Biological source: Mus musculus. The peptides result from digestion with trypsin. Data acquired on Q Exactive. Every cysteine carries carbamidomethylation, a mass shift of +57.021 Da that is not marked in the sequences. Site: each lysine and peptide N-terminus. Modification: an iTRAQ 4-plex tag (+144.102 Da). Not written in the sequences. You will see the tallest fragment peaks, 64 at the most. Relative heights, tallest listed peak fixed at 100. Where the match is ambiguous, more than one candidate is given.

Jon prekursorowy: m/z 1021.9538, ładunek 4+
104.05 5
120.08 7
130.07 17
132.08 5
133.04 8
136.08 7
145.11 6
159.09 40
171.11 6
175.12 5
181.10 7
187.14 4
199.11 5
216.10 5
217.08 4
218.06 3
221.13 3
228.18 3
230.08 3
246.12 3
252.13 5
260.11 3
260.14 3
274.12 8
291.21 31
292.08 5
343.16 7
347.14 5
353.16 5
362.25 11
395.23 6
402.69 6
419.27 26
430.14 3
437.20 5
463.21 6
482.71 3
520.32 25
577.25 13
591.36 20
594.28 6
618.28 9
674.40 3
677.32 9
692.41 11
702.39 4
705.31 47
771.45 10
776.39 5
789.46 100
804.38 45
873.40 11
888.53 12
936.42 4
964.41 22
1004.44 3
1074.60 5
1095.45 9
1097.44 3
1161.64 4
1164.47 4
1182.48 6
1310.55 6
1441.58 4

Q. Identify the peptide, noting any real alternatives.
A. GTCNQVCMSQMCTFDTLNDLCGWSWVPTATGAK (99%)

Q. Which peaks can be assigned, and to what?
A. y7 = 789.46, b5 = 705.31, b6 = 804.38, immonium W = 159.09, y1 = 291.21, y3 = 419.27, y4 = 520.32, b7 = 964.41, y5 = 591.36, b4 = 577.25, y8 = 888.53, y2 = 362.25, y6 = 692.41, y7-H2O = 771.45, a5 = 677.32, b8 = 1095.45, immonium C(cam) = 133.04, int. WS = 274.12, immonium F = 120.08, int. LND = 343.16, int. PT-H2O = 181.10, y7++ = 395.23, tag ion = 145.11, b3 = 463.21, int. PT-CO = 171.11, b10 = 1310.55, b9 = 1182.48, int. PT = 199.11, immonium M = 104.05, int. SQ = 216.10, int. MSQ = 347.14, a6 = 776.39, y9 = 1074.60, int. CM = 292.08, b9-H2O = 1164.47, a7 = 936.42, b11 = 1441.58, y10 = 1161.64, int. DT = 217.08, int. WS-CO = 246.12, int. ND = 230.08, int. VC = 260.11, int. CG = 218.06, y6-H2O = 674.40